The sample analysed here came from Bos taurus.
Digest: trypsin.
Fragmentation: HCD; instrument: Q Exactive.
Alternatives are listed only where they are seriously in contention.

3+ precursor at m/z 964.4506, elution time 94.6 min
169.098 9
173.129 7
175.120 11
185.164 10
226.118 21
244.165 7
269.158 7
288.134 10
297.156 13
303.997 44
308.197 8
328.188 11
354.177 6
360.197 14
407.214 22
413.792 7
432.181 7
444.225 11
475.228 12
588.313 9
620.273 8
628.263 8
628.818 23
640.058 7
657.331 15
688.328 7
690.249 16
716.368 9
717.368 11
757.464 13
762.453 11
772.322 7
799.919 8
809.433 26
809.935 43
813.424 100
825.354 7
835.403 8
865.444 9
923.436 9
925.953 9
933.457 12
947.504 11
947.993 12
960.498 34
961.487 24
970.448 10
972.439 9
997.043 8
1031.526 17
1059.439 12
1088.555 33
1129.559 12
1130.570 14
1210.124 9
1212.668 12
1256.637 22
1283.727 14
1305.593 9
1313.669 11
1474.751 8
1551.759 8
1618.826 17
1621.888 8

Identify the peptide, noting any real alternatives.
TWGSPQDATDFVSDAGPAGAFPGALDGGAR (99%)

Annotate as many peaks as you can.
y9 813.42
y10 960.50
y12 1088.56
y14^2 628.82
y9^2 407.21
y14 1256.64
int PQ 226.12
y11 1031.53
y15^2 657.33
y4 360.20
int AGPA 297.16
y5 475.23
b10 1059.44
int PAGAF 444.23
y15 1313.67
y1 175.12
b2 288.13
y6 588.31
y8 716.37
b12 1305.59
int PA 169.10
b8-H2O 825.35
b7 772.32
b4 432.18

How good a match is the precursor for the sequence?
The computed m/z is 964.4459; the error is therefore +4.9 ppm.

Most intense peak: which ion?
The identity of the m/z 813.424 peak is y9: the last 9 residues (PGALDGGAR), charge 1+.